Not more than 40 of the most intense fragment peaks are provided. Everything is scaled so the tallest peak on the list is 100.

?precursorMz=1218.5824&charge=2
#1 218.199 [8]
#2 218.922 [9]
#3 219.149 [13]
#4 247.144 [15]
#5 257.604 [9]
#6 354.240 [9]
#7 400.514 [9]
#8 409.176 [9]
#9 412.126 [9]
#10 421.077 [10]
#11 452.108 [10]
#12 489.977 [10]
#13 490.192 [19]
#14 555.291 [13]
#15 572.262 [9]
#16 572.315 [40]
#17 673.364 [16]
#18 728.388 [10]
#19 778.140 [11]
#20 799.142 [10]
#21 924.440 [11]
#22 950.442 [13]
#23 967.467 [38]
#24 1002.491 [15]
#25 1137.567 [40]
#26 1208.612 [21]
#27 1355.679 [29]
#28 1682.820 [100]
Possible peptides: {"VFSEGSFPTEFAGIYMTPAQTR": "good"}
Elemental formula: C111H162N26O34S
Monoisotopic mass: 2435.1467 Da
Error: +1.4 ppm
Matched intensity: 65%
Protein match: Sulfate adenylyltransferase (sat, Q8KE30)
Precursor neutral mass: 2435.150 Da
Matched peaks: a2 at 219.149, b2 at 247.144, y5-NH3 at 555.291, y5 at 572.315, y6 at 673.364, y8-NH3 at 950.442, y8 at 967.467, y10 at 1137.567, y11 at 1208.612, y12 at 1355.679, y15 at 1682.820

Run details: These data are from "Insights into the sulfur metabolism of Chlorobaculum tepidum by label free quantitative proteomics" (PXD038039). The sample was sourced from Chlorobaculum tepidum TLS. Protease used: trypsin. Fragmentation: HCD.